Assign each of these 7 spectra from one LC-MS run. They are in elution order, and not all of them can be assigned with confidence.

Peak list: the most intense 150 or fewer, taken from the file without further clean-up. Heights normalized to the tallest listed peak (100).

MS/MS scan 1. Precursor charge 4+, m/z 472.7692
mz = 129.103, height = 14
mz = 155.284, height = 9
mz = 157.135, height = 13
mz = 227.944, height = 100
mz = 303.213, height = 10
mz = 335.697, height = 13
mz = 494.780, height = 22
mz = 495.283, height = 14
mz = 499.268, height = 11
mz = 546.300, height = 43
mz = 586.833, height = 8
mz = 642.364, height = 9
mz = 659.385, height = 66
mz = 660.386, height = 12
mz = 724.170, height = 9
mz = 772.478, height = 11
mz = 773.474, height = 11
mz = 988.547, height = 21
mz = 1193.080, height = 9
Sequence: QTGKTSIAIDTIINQ(+0.98)KR [toss-up] / QTGKTSIAIDTIIN(+0.98)QKR [long shot]
The peaks do not settle the modification site.
Fragment matches (best match): 659.385 [y5] | 546.300 [y4] | 494.780 [y8++] | 988.547 [y8] | 495.283 [y8++ isotope] | 660.386 [y5 isotope] | 499.268 [b10-H2O++] | 772.478 [y6] | 303.213 [y2] | 642.364 [y5-NH3] | 586.833 [y10++]

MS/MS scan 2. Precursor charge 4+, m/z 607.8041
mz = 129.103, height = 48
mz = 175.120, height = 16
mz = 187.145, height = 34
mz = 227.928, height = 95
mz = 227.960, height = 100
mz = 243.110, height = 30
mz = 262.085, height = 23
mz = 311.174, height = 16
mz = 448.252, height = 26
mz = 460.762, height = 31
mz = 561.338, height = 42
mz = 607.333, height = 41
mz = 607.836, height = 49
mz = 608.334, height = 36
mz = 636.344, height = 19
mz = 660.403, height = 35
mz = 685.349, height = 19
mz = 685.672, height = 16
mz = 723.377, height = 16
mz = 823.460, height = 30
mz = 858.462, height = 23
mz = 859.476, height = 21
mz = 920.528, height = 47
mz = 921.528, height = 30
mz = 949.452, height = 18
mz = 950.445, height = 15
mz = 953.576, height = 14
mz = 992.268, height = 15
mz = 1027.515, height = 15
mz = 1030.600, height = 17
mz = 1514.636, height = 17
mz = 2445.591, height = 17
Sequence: M(+15.99)NLGVGAYRDDN(+0.98)GKPYVLSSVR [very likely]
Chemical formula: C104H166N30O35S
Fragment matches: 920.528 [y8] | 561.338 [y5] | 660.403 [y6] | 460.762 [y8++] | 823.460 [y7] | 921.528 [y8 isotope] | 448.252 [y4] | 262.085 [b2] | 685.349 [y19+++] | 1030.600 [y9-H2O] | 175.120 [y1] | 311.174 [b3-CH4SO] | 1027.515 [y19++]

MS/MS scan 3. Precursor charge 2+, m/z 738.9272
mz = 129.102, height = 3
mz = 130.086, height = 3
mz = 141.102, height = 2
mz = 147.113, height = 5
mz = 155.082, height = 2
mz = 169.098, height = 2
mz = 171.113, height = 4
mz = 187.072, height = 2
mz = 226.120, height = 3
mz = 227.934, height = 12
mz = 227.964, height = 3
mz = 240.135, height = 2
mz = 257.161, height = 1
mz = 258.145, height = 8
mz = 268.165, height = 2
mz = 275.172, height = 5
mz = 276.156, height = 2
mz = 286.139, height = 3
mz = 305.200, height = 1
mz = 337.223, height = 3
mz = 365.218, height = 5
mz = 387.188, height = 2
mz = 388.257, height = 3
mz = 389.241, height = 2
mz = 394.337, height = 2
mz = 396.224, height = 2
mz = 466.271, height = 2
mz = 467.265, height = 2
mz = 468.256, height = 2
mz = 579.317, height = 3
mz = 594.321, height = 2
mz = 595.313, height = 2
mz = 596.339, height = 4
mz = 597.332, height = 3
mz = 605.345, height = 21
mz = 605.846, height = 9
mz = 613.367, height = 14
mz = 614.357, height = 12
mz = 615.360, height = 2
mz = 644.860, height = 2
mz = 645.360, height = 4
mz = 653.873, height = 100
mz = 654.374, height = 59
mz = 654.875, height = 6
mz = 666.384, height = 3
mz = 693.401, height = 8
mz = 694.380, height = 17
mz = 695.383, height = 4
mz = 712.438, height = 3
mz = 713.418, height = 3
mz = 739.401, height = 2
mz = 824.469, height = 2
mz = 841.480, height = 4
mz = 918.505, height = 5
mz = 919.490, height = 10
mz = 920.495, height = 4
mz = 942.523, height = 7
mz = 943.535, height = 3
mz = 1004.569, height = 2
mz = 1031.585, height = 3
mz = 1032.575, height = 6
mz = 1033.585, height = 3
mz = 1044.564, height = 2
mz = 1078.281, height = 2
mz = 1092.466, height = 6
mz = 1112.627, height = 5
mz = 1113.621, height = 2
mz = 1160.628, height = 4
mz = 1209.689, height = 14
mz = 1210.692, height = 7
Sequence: VAPPGLTQ(+0.98)VPQIQK [likely] / VAPPGLTQVPQ(+0.98)IQK [long shot]
The peaks do not settle the modification site.
Fragment matches (best match): 653.873 [y12++] | 654.374 [y12++ isotope] | 605.345 [y11++] | 1209.689 [y11] | 613.367 [y5] | 605.846 [y11++ isotope] | 258.145 [y2-NH3] | 942.523 [y8] | 1210.692 [y11 isotope] | 654.875 [y12++ 2nd isotope] | 147.113 [y1] | 1112.627 [y10] | 275.172 [y2] | 365.218 [b4] | 171.113 [b2] | 841.480 [y7] | 645.360 [y12-NH3++] | 596.339 [y5-NH3] | 129.102 [y1-H2O] | 226.120 [internal PQ] | 337.223 [a4] | 712.438 [y6] | 388.257 [y3] | 943.535 [y8 isotope] | 130.086 [y1-NH3] | 1113.621 [y10 isotope] | 268.165 [b3] | 467.265 [internal PQIQ] | 595.313 [internal PPGLTQ(+0.98)] | 141.102 [internal AP-CO] | 155.082 [internal PG] | 644.860 [y12-H2O++] | 169.098 [internal AP] | 257.161 [y2-H2O]

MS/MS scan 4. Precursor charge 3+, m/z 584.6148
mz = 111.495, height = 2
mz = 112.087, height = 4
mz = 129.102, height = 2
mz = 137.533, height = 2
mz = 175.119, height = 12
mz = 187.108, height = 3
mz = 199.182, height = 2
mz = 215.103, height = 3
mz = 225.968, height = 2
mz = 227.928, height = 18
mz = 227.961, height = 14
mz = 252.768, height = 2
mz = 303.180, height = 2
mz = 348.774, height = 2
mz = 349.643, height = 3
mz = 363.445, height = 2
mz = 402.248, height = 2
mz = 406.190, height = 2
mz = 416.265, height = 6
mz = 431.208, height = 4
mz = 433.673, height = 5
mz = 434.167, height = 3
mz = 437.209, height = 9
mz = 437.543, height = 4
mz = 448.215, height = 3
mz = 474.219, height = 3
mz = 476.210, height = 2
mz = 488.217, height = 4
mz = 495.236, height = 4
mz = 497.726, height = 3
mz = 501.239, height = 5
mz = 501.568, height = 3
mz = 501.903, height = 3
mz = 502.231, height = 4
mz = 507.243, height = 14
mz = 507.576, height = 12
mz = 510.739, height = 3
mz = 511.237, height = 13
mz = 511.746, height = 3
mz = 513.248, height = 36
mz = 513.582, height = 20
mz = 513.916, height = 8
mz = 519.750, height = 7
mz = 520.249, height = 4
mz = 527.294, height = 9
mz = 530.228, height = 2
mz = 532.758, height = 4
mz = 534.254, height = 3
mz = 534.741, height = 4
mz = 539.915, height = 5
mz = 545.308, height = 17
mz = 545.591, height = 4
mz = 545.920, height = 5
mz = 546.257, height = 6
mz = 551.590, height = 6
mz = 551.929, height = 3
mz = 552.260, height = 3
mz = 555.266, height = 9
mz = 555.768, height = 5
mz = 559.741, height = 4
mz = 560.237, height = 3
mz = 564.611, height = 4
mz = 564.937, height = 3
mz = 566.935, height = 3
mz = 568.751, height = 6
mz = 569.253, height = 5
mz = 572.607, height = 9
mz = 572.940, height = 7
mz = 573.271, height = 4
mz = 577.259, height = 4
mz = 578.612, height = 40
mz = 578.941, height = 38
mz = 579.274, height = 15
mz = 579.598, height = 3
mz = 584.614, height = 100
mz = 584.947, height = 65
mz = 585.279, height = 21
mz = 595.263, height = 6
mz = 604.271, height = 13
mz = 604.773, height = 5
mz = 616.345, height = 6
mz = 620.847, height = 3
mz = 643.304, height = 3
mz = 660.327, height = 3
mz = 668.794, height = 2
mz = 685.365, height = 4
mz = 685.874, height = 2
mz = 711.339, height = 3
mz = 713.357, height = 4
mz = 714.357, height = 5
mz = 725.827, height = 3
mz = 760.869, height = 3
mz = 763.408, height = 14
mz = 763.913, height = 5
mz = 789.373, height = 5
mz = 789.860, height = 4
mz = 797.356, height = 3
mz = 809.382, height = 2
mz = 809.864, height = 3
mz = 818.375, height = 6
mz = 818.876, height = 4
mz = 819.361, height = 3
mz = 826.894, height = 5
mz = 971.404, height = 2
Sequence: VDVERDNLIDELQR and a calcium ion in place of two protons (+37.947 Da), position not fixed by the fragments [very likely]
Fragment matches: 584.614 [parent+++] | 584.947 [parent+++ isotope] | 578.612 [parent-H2O+++] | 578.941 [parent-H2O+++ isotope] | 513.248 [y12+++] | 585.279 [parent+++ 2nd isotope] | 513.582 [y12+++ isotope] | 545.308 [y4] | 579.274 [parent-H2O+++ 2nd isotope] | 604.271 [b10++] | 511.237 [y8-NH3++] | 175.119 [y1] | 527.294 [y4-H2O] | 513.916 [y12+++ 2nd isotope] | 519.750 [y8++] | 568.751 [y9-NH3++] | 595.263 [b10-H2O++] | 416.265 [y3] | 818.375 [y13-NH3++] | 714.357 [b6] | 789.373 [b13++] | 604.773 [b10++ isotope] | 826.894 [y13++] | 569.253 [y9-NH3++ isotope] | 577.259 [y9++] | 520.249 [y8++ isotope] | 818.876 [y13-NH3++ isotope] | 112.087 [immonium R-NH3] | 510.739 [y8-H2O++] | 711.339 [y11-NH3++] | 760.869 [y12-NH3++] | 187.108 [a2] | 349.643 [y5++] | 215.103 [b2] | 668.794 [b11++] | 303.180 [y2] | 406.190 [y6++]

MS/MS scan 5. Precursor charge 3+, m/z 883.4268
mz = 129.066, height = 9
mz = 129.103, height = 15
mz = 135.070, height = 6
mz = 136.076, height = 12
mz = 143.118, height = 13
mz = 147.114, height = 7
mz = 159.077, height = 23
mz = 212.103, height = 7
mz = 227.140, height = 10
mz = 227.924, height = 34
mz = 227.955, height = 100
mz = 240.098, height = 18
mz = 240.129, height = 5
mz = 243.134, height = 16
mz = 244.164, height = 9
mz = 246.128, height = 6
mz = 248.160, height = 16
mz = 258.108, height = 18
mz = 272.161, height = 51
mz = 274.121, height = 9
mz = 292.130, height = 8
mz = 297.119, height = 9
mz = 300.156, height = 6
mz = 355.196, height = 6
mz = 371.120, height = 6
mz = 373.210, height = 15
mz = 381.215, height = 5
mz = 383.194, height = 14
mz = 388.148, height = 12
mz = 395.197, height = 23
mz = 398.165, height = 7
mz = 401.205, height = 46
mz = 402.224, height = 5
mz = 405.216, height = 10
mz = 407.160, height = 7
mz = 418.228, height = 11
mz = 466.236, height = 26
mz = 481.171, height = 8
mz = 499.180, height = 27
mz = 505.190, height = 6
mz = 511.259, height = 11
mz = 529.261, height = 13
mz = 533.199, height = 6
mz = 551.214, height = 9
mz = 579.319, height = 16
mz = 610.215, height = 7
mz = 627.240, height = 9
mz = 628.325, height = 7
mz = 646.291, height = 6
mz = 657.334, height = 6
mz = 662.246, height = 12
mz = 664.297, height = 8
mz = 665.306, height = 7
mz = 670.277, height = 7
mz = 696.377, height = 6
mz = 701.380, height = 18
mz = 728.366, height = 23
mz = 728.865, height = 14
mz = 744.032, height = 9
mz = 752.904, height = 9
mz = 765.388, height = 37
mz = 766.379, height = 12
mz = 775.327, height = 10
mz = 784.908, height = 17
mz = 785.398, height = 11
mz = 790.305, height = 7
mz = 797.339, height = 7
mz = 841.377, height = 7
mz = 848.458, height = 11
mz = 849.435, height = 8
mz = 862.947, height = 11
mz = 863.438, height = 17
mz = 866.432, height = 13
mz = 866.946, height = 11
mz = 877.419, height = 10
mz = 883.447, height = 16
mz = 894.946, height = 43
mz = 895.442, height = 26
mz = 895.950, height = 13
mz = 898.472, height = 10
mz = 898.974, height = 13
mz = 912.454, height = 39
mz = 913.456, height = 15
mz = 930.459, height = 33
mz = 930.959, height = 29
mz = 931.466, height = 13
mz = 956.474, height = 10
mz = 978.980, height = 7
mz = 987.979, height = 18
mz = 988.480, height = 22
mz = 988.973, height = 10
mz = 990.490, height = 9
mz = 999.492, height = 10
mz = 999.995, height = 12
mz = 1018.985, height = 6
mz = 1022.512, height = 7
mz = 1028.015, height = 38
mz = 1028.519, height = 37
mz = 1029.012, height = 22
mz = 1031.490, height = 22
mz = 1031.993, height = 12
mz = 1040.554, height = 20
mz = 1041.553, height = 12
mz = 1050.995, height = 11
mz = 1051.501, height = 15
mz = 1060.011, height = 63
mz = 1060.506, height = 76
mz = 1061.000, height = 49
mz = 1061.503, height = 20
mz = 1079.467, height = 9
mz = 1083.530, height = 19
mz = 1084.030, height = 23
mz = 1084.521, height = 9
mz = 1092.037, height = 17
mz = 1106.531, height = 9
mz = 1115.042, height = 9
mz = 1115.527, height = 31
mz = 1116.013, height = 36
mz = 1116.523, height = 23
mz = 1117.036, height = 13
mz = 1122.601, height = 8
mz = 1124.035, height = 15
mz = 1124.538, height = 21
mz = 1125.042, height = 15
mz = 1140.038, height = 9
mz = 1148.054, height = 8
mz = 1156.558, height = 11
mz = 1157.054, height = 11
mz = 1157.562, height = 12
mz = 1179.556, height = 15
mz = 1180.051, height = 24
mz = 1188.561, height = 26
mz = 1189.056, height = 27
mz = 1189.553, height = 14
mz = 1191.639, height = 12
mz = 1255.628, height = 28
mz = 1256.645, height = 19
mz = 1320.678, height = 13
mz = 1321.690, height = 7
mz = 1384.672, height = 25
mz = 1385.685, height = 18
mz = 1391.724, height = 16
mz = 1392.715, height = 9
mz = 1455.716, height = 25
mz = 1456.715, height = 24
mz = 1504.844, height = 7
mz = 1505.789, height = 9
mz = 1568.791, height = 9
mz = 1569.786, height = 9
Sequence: TGIEQGSDAGYLAESQKFGELAM(+15.99)TK picked at isotope +1 [near certain]
Chemical formula: C113H179N29O42S
Fragment matches: 1060.506 [y20++ isotope] | 1060.011 [y20++] | 272.161 [b3] | 1061.000 [y20++ 2nd isotope] | 401.205 [b4] | 894.946 [y16++] | 912.454 [y8] | 765.388 [y7] | 930.459 [y17++] | 1115.527 [y21-NH3++] | 930.959 [y17++ isotope] | 1255.628 [y11] | 1189.056 [y22++ isotope] | 466.236 [y4] | 895.442 [y16++ isotope] | 1188.561 [y22++] | 1384.672 [y12] | 1455.716 [y13] | 1456.715 [y13 isotope] | 1180.051 [y22-H2O++ isotope] | 159.077 [b2] | 728.366 [y13++] | 395.197 [y3] | 988.480 [y18++ isotope] | 1031.490 [y19++] | 1124.538 [y21++ isotope] | 1040.554 [y9] | 1061.503 [y20++ 3rd isotope] | 258.108 [internal EQ] | 987.979 [y18++] | 701.380 [y7-CH4SO] | 240.098 [internal EQ-H2O] | 1385.685 [y12 isotope] | 1092.037 [y21-CH4SO++] | 784.908 [y14++] | 579.319 [y5] | 243.134 [internal IE] | 248.160 [y2] | 1391.724 [y13-CH4SO] | 129.103 [y1-H2O] | 1179.556 [y22-H2O++] | 913.456 [y8 isotope] | 373.210 [a4] | 1125.042 [y21++ 2nd isotope] | 1051.501 [y20-H2O++ isotope] | 1124.035 [y21++] | 383.194 [y7++] | 1189.553 [y22++ 2nd isotope] | 728.865 [y13++ isotope] | 931.466 [y17++ 2nd isotope] | 895.950 [y16++ 2nd isotope] | 866.432 [y15++] | 898.974 [y17-CH4SO++ isotope] | 529.261 [b5] | 1320.678 [y12-CH4SO] | 1041.553 [y9 isotope] | 1031.993 [y19++ isotope] | 136.076 [immonium Y] | 999.995 [y19-CH4SO++ isotope] | 388.148 [internal QGSD] | 1157.562 [y22-CH4SO++ 2nd isotope] | 1191.639 [y11-CH4SO] | 848.458 [y8-CH4SO] | 1156.558 [y22-CH4SO++] | 511.259 [b5-H2O] | 1157.054 [y22-CH4SO++ isotope] | 862.947 [y16-CH4SO++] | 1050.995 [y20-H2O++] | 898.472 [y17-CH4SO++] | 999.492 [y19-CH4SO++] | 405.216 [internal AGYL] | 988.973 [y18++ 2nd isotope] | 877.419 [parent-NH3+++] | 1079.467 [b11] | 129.066 [internal AG] | 244.164 [a3] | 1115.042 [y21-H2O++] | 1568.791 [y14] | 1569.786 [y14 isotope] | 752.904 [y14-CH4SO++] | 292.130 [internal AGY] | 628.325 [y11++] | 978.980 [y18-H2O++] | 1321.690 [y12-CH4SO isotope] | 147.114 [y1] | 841.377 [b9-H2O] | 300.156 [internal GIE]

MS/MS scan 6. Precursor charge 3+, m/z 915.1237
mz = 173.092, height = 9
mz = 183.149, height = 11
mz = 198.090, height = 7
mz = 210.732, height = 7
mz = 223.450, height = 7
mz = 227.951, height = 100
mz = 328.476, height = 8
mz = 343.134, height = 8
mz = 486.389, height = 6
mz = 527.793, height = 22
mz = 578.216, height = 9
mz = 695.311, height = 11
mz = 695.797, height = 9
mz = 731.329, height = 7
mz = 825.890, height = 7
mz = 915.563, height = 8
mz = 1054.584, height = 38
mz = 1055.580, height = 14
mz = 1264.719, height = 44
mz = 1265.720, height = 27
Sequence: TAEEM(+15.99)KAAESGAQSAPLPLEGVDISPK picked at isotope +1 [toss-up]
Fragment matches: 1264.719 [y12] | 1054.584 [y10] | 1265.720 [y12 isotope] | 527.793 [y10++] | 1055.580 [y10 isotope] | 695.311 [b14-H2O++] | 578.216 [b5] | 173.092 [b2] | 695.797 [b14-NH3++]

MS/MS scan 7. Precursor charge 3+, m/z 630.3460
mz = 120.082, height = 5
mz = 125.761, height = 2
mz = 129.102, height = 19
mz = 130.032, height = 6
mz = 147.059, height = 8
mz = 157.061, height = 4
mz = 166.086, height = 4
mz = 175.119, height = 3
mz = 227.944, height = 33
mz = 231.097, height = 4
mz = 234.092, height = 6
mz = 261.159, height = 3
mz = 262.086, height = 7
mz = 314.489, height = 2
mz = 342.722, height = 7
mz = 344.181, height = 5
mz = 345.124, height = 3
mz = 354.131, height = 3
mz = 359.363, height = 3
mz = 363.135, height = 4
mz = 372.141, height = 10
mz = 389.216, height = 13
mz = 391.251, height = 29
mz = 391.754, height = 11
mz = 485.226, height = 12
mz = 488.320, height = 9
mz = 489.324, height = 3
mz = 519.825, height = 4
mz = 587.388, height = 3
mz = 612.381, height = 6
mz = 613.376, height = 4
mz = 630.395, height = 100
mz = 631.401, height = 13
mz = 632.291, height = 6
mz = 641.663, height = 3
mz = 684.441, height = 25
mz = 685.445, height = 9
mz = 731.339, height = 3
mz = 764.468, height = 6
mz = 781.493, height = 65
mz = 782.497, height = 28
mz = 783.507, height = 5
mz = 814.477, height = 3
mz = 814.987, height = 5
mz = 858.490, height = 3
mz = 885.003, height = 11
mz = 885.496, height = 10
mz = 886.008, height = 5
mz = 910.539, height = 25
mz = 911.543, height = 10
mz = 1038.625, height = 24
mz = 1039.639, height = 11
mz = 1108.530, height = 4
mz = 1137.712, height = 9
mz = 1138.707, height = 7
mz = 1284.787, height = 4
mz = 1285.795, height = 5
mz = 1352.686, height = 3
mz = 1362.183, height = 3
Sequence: C(+71.04)STELFVKEPPVLVTR [likely]
Fragment matches: 781.493 [y7] | 391.251 [y7++] | 782.497 [y7 isotope] | 910.539 [y8] | 684.441 [y6] | 1038.625 [y9] | 391.754 [y7++ isotope] | 911.543 [y8 isotope] | 488.320 [y4] | 685.445 [y6 isotope] | 1137.712 [y10] | 147.059 [a1] | 342.722 [y6++] | 262.086 [b2] | 1138.707 [y10 isotope] | 764.468 [y7-NH3] | 234.092 [a2] | 1285.795 [y11 isotope] | 344.181 [internal TEL] | 783.507 [y7 2nd isotope] | 120.082 [immonium F] | 363.135 [b3] | 1284.787 [y11] | 1108.530 [b9] | 519.825 [y9++] | 231.097 [internal TE] | 175.119 [y1] | 587.388 [y5] | 489.324 [y4 isotope] | 814.477 [y14++] | 345.124 [b3-H2O] | 261.159 [internal LF]

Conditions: Organisms in this study: Mus musculus and Heterocephalus glaber. Tissue homogenized in RIPA, SDS-PAGE, gel bands (22-65 kDa) excised, reduced, alkylated, trypsin digested, StageTip cleanup; nanoLC C18 on Orbitrap Exploris 480 with FAIMS (-40/-60 V), DDA top 12. Conditions of this sample: extract: in-gel tryptic digest. The peptides result from digestion with trypsin. For these measurements the instrument was Orbitrap Exploris 480 and fragmentation was done by HCD.